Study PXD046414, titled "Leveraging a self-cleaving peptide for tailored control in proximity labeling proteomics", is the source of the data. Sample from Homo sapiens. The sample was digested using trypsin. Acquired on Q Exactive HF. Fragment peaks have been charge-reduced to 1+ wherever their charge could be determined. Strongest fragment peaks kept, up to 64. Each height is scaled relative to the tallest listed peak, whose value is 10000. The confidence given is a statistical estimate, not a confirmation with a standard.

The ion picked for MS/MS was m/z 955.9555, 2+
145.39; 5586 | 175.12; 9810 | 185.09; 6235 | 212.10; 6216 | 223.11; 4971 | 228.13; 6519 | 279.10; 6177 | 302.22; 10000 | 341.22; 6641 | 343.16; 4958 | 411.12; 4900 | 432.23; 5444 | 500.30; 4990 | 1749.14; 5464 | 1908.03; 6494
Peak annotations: 175.12 y1 | 228.13 b2 | 343.16 b3
Ranking:
1. LNDGFKDEATVNEM(+15.99)RR (0.60)
2. something unlisted (0.40)
Measured neutral mass: 1909.896 Da